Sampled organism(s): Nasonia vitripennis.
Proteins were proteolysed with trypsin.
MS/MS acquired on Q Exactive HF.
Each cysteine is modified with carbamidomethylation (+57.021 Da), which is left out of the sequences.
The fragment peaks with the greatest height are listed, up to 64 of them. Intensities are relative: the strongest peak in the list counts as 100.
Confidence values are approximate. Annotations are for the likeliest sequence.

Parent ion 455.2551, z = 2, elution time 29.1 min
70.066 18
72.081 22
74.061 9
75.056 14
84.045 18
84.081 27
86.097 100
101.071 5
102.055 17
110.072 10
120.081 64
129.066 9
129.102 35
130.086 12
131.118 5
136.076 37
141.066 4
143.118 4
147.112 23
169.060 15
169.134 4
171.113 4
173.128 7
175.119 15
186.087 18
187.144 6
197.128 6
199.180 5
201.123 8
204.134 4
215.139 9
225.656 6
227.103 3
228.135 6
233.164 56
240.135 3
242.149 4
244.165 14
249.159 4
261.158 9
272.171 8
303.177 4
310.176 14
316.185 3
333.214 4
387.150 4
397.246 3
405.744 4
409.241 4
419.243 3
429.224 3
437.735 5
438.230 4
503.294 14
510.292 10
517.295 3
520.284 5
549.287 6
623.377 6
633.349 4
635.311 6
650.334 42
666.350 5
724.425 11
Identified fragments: 72.081 -> Imm-V, 74.061 -> Imm-T, 84.045 -> Imm-Q-NH3, 84.081 -> Imm-K-NH3, 86.097 -> Imm-L/I, 101.071 -> Imm-Q, 129.102 -> y1-H2O, 130.086 -> y1-NH3, 136.076 -> Imm-Y, 147.112 -> y1, 169.060 -> b2-NH3, 186.087 -> b2, 310.176 -> y2, 316.185 -> internal-TLT, 409.241 -> y3, 510.292 -> y4, 623.377 -> y5, 724.425 -> y6
Peptide call: GQTLTVYK - high
PTMs: none
Monoisotopic mass: 908.4967 Da
Precursor mass error: -1.2 ppm
Bonds covered: 6 of 7
Neutral mass: 908.496 Da